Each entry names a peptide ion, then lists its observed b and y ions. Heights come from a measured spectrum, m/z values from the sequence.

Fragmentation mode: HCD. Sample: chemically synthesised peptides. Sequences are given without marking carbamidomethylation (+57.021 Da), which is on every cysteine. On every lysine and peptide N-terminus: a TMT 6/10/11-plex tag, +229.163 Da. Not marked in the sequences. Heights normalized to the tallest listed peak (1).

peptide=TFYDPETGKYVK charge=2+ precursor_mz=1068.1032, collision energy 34
331.2179 | 0.19 b1
376.2757 | 0.22 y1
475.3441 | 0.07 y2
478.2863 | 0.16 b2
577.3709 | 0.05 y6^2+
638.4075 | 0.07 y3
641.3496 | 0.11 b3
690.4186 | 0.74 y8^2+
747.9321 | 0.02 y9^2+
749.4031 | 0.04 b9^2+
756.3766 | 1.00 b4
829.4637 | 0.02 y10^2+
830.9348 | 0.04 b10^2+
880.4690 | 0.05 b11^2+
902.9979 | 0.03 y11^2+
982.4719 | 0.04 b6
1052.6869 | 0.05 y5
1083.5197 | 0.01 b7
1153.7345 | 0.07 y6
1379.8298 | 0.34 y8
1494.8568 | 0.02 y9
1497.7990 | 0.01 b9
1657.9202 | 0.01 y10

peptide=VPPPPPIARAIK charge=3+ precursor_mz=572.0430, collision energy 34
329.2386 | 0.65 b1
376.2757 | 0.03 y1
426.2914 | 0.03 b2
489.3598 | 0.02 y2
499.3396 | 0.02 y7^2+
547.8660 | 0.07 y8^2+
560.3969 | 0.03 y3
577.8660 | 0.01 b9^2+
596.3924 | 0.48 y9^2+
644.9188 | 0.41 y10^2+
693.4451 | 1.00 y11^2+
1094.7247 | 0.02 y8
1191.7775 | 0.05 y9

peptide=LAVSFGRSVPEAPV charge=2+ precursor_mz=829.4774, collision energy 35
215.1390 | 0.90 y2
286.1761 | 0.17 y3
343.2543 | 0.46 b1
414.2914 | 0.40 b2
480.7950 | 0.15 b7^2+
512.2715 | 0.19 y5
513.3598 | 0.24 b3
524.3110 | 0.14 b8^2+
573.8453 | 0.22 b9^2+
600.3918 | 0.11 b4
611.3399 | 0.01 y6
622.3716 | 0.06 b10^2+
686.8929 | 1.00 b11^2+
722.4115 | 0.58 b12^2+
747.4603 | 0.06 b5
770.9379 | 0.11 b13^2+
804.4817 | 0.04 b6
854.4730 | 0.01 y8
911.4945 | 0.05 y9
960.5828 | 0.03 b7
1047.6149 | 0.03 b8
1058.5629 | 0.06 y10
1145.5950 | 0.25 y11
1146.6832 | 0.11 b9
1244.6633 | 0.19 y12
1315.7004 | 0.37 y13
1372.7786 | 0.16 b11
1443.8157 | 0.14 b12

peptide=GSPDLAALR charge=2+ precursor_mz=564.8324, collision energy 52
175.1190 | 0.79 y1
272.1843 | 0.01 y5^2+
287.1917 | 0.21 b1
288.2030 | 0.08 y2
359.2401 | 0.05 y3
374.2237 | 0.34 b2
430.2773 | 0.05 y4
543.3613 | 0.21 y5
586.3034 | 1.00 b4
658.3882 | 0.01 y6
699.3875 | 0.17 b5
755.4410 | 0.02 y7
770.4246 | 0.06 b6

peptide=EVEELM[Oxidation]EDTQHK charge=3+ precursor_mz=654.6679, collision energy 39
257.1710 | 0.50 y2^2+
321.2003 | 0.02 y3^2+
359.2128 | 0.21 b1
371.7241 | 0.10 y4^2+
376.2757 | 0.95 y1
429.2375 | 0.06 y5^2+
458.2812 | 0.20 b2
493.7589 | 0.03 y6^2+
513.3347 | 0.96 y2
567.2766 | 0.02 y7^2+
587.3238 | 0.38 b3
623.8186 | 0.01 y8^2+
641.3932 | 0.13 y3
716.3664 | 1.00 b4
742.4409 | 0.15 y4
752.8612 | 0.01 y10^2+
829.4504 | 0.54 b5
857.4678 | 0.09 y5
976.4858 | 0.04 b6
986.5104 | 0.06 y6
1105.5284 | 0.02 b7
1220.5554 | 0.03 b8
1321.6030 | 0.02 b9

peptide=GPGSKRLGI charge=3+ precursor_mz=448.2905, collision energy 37
132.1019 | 0.18 y1
189.1234 | 0.45 y2
287.1917 | 0.76 b1
302.2074 | 0.06 y3
408.2869 | 0.06 y5^2+
441.2659 | 0.53 b3
443.2816 | 1.00 b5^2+
451.8029 | 0.71 y6^2+
458.3085 | 0.08 y4
480.3136 | 0.12 y7^2+
521.3321 | 0.06 b6^2+
528.8400 | 0.65 y8^2+

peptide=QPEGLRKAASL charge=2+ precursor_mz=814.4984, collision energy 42
219.1339 | 0.02 y2
358.2288 | 1.00 b1
455.2816 | 0.03 b2
455.7690 | 0.03 b6^2+
522.8400 | 0.12 y8^2+
584.3242 | 0.11 b3
634.3979 | 0.04 b7^2+
635.8876 | 0.21 y10^2+
641.3456 | 0.05 b4
669.9165 | 0.04 b8^2+
705.4351 | 0.07 b9^2+
718.4661 | 0.11 y5
748.9511 | 0.08 b10^2+
754.4297 | 0.05 b5
874.5671 | 0.04 y6
910.5308 | 0.08 b6
1044.6727 | 0.16 y8
1270.7681 | 0.53 y10

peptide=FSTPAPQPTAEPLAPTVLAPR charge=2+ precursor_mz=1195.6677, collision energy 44
175.1190 | 0.21 y1
272.1717 | 0.26 y2
343.2088 | 0.11 y3
377.2386 | 0.69 b1
456.2929 | 0.09 y4
464.2707 | 1.00 b2
555.3613 | 0.08 y5
565.3184 | 0.72 b3
733.4082 | 0.33 b5
753.4617 | 0.23 y7
824.4988 | 0.08 y8
958.5195 | 0.15 b7
1034.6357 | 0.74 y10
1156.6200 | 0.04 b9
1163.6783 | 0.06 y11
1234.7155 | 0.06 y12
1335.7631 | 0.05 y13
1432.8158 | 0.23 y14
1657.9271 | 0.09 y16
1826.0171 | 0.05 y18

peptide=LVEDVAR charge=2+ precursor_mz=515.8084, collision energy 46
175.1190 | 1.00 y1
246.1561 | 0.13 y2
343.2543 | 0.44 b1
345.2245 | 0.67 y3
442.3227 | 0.26 b2
460.2514 | 0.14 y4
571.3653 | 0.23 b3
589.2940 | 0.05 y5
686.3922 | 0.96 b4
688.3624 | 0.10 y6
785.4606 | 0.04 b5